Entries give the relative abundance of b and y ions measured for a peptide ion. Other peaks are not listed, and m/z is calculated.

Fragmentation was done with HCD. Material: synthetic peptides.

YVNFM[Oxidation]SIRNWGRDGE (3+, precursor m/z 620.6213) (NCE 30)
148.060 3 y1
205.082 1 y2
263.139 17 b2
320.109 1 y3
360.159 1 y6++
377.182 4 b3
495.231 2 y8++
524.250 1 b4
533.231 2 y5
551.773 1 y9++
595.289 8 y10++
668.807 9 y11++
719.311 1 y6
742.341 15 y12++
799.362 100 y13++
833.354 2 y7
848.897 17 y14++

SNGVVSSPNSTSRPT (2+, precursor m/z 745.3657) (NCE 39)
202.082 49 b2
217.118 12 y2
259.104 100 b3
358.172 17 b4
373.219 2 y3
430.217 5 y8++
457.241 1 b5
460.251 6 y4
561.299 5 y5
648.331 9 y6
762.374 5 y7
842.400 4 b9
859.427 47 y8
929.432 1 b10
946.459 22 y9
1033.491 61 y10
1132.559 49 y11
1231.628 2 y12
1288.649 4 y13

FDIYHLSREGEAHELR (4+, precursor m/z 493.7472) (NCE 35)
175.119 45 y1
263.103 28 b2
277.656 15 y4++
288.203 48 y2
313.174 10 y5++
376.187 6 b3
417.246 14 y3
432.893 10 y11+++
478.580 100 y12+++
532.934 82 y13+++
570.629 21 y14+++
592.294 46 y10++
608.971 38 y15+++
625.342 18 y5
648.836 86 y11++
674.320 13 b11++
717.366 58 y12++
798.898 31 y13++